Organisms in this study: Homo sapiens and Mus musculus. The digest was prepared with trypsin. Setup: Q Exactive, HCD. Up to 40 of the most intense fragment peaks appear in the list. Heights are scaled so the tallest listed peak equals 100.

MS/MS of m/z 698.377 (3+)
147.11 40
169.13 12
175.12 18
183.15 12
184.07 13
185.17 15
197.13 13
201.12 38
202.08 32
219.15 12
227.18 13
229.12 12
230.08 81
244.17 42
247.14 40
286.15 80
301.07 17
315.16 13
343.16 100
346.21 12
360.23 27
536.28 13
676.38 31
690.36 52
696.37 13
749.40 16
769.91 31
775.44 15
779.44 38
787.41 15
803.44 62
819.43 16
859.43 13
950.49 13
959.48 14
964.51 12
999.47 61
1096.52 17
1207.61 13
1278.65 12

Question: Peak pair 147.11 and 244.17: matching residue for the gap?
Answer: A residue mass of 97.05, that of proline (P), matches the observed gap of 97.06.

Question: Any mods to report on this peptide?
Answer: No, nothing to report.

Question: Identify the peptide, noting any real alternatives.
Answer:
  NDLIVFLADQNAPYFKPK (very strong)

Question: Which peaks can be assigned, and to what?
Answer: 147.11 (y(1)), 201.12 (DL-CO internal), 202.08 (a(2)), 219.15 (VF-CO internal), 227.18 (LI internal), 229.12 (DL internal), 230.08 (b(2)), 244.17 (y(2)), 247.14 (VF internal), 315.16 (a(3)), 343.16 (b(3)), 360.23 (IVF internal), 696.37 (y(12)^2), 769.91 (y(13)^2), 779.44 (y(6)), 819.43 (y(14)^2), 1207.61 (y(10)), 1278.65 (y(11))

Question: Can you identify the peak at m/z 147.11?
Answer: m/z 147.11 is due to y(1), that is, the last residue (K), charge 1+.

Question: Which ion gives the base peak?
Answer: m/z: 343.16 | Ion: b(3) | Description: the first 3 residues (NDL), charge 1+